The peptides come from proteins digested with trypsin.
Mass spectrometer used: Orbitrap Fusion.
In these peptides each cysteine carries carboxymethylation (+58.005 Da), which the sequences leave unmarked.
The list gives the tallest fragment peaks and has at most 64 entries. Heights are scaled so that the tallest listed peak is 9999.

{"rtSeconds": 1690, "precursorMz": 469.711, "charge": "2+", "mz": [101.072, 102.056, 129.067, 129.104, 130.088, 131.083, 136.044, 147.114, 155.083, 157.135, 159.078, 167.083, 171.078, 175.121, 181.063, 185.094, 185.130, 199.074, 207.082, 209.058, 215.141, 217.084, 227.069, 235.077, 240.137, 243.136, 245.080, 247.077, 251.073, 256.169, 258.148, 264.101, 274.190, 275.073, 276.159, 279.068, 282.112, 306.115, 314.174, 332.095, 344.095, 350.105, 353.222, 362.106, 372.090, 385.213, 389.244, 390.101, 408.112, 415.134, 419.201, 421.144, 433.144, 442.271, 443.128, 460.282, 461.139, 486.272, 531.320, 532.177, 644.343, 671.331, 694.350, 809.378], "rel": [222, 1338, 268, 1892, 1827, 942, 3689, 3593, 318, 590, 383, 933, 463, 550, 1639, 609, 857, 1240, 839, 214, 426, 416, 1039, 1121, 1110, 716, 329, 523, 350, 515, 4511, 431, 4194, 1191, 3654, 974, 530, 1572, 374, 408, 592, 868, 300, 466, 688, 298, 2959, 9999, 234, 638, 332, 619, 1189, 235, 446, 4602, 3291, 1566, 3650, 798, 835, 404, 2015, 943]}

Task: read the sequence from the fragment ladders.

A precursor at m/z 469.711 with charge 2+ means a neutral mass of 937.407 Da.

y ladder, starting at 19.018 for water plus a proton, read from the C-terminus:
y1 147.114: +128.096 = K
y2 276.159: +129.045 = E
y3 389.244: +113.085 = L/I
y4 460.282: +71.038 = A
y5 531.320: +71.038 = A
y6 694.350: +163.030 = M(+31.99)
y7 809.378: +115.028 = D
Beyond the last y ion, up to the whole peptide (MH+): 129.04 = E

The b-ion series, read from the N-terminus, with a start of 1.007 (one proton):
b2 245.080: +244.073 = a gap, perhaps D + E, or M(+15.99) + P
b3 408.112: +163.032 = M(+31.99)

So the match is EDM[Dioxidation]AALEK, and its mass works out to 937.406 Da. These steps cannot tell L from I.

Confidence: probable, 90%
Peak annotations: y1 (147.114), y2 (276.159), y3 (389.244), y4 (460.282), y5 (531.320), y6 (694.350), y7 (809.378), b2 (245.080), b3 (408.112), y1-H2O (129.104), y1-NH3 (130.088), y2-H2O (258.148), y4-H2O (442.271), b2-H2O (227.069), b3-H2O (390.101), b4-H2O (461.139), b5-H2O (532.177), a1 (102.056), a2 (217.084), AL-CO internal (157.135), AL internal (185.130), M[Dioxidation]A-CO internal (207.082), LE-CO internal (215.141), M[Dioxidation]A internal (235.077), LE internal (243.136), DM[Dioxidation]-CO internal (251.073), AAL internal (256.169), DM[Dioxidation] internal (279.068), M[Dioxidation]AA internal (306.115), ALE internal (314.174), DM[Dioxidation]A internal (350.105), AALE internal (385.213), M[Dioxidation]AAL internal (419.201), DM[Dioxidation]AA internal (421.144)